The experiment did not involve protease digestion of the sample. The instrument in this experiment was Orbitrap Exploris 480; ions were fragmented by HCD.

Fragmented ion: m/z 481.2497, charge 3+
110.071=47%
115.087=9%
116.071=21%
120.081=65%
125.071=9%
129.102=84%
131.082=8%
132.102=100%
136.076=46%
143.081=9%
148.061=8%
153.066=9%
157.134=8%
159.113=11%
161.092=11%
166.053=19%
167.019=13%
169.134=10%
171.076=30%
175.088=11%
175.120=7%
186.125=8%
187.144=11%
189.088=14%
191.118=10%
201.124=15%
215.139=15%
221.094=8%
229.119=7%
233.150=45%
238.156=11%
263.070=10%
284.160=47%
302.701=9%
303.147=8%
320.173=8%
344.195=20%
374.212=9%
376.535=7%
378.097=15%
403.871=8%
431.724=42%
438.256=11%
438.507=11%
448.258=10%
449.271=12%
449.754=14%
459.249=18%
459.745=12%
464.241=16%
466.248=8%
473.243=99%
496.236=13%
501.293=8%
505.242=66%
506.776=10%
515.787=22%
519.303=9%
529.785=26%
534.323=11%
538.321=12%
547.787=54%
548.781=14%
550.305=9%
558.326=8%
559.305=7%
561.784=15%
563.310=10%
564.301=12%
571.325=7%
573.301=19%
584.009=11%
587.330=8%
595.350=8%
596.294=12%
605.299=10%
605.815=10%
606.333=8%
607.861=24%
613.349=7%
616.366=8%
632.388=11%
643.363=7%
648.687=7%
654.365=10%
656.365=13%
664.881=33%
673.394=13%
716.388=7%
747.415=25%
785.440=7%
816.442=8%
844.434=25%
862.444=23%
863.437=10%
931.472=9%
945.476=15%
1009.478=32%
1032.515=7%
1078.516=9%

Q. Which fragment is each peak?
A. 132.102: y1 | 505.242: b8++ | 136.076: immonium Y | 233.150: y2 | 431.724: b7++ | 1009.478: b8 | 844.434: b7-H2O | 747.415: b6 | 862.444: b7 | 561.784: b9++ | 378.097: int. DDM[+15.9949] | 215.139: y2-H2O | 945.476: b8-CH4SO | 496.236: b8-H2O++ | 596.294: b10-H2O++ | 632.388: b5 | 605.299: b10++ | 519.303: b4 | 374.212: b6++ | 501.293: b4-H2O | 320.173: b2 | 303.147: b2-NH3

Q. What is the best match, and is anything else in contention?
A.
1. YRKALDDM[+15.9949]ISTL (0.99)

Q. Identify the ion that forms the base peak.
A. Ion y1 is the peak at m/z 132.102: the last residue (L), charge 1+.

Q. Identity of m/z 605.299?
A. The ion b10++ gives the peak at m/z 605.299; it corresponds to the first 10 residues (YRKALDDMIS), charge 2+.

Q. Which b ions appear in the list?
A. b2, b4, b5, b6, b7, b8, b9 and b10.

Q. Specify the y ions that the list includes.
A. y1 and y2.